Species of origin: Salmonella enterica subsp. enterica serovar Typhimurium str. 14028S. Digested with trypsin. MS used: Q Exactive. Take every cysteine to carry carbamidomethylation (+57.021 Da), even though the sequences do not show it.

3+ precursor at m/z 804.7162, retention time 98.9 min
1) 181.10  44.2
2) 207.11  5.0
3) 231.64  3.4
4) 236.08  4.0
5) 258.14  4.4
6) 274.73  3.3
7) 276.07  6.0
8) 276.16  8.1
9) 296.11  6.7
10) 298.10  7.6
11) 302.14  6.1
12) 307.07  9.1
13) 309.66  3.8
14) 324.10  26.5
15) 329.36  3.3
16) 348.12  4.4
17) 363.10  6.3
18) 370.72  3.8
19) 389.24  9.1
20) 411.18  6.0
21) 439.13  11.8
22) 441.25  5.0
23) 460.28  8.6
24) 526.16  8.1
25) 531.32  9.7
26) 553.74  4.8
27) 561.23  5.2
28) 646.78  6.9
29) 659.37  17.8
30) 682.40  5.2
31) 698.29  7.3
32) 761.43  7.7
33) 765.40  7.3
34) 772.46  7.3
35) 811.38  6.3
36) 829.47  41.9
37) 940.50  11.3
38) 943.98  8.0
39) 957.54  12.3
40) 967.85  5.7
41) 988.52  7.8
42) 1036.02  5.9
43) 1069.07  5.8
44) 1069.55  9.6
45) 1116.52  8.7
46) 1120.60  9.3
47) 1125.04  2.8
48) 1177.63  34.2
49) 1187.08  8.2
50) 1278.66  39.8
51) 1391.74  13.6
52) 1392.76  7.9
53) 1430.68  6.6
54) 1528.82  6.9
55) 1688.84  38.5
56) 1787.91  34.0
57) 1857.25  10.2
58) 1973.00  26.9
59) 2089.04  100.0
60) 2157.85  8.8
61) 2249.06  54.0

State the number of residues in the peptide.
It contains 21 residues.

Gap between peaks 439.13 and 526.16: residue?
The spacing of 87.03 matches serine (S), whose residue mass is 87.03.

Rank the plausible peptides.
1. YCDSVVCHITGYQGIQAALEK | firm, 99%

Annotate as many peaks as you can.
276.16 is y2; 389.24 is y3; 460.28 is y4; 531.32 is y5; 659.37 is y6; 772.46 is y7; 829.47 is y8; 957.54 is y9; 1120.60 is y10; 1177.63 is y11; 1278.66 is y12; 1391.74 is y13; 1528.82 is y14; 1688.84 is y15; 1787.91 is y16; 943.98 is y17 2+; 2089.04 is y19; 2249.06 is y20; 1125.04 is y20 2+; 324.10 is b2; 439.13 is b3; 526.16 is b4; 646.78 is b11 2+; 258.14 is y2-H2O; 940.50 is y9-NH3; 1036.02 is y19-H2O 2+; 1116.52 is y20-NH3 2+; 296.11 is a2; 276.07 is int CD; 298.10 is int CH; 302.14 is int DSV; 363.10 is int CDS; 411.18 is int CHI

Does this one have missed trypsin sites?
Count: 0.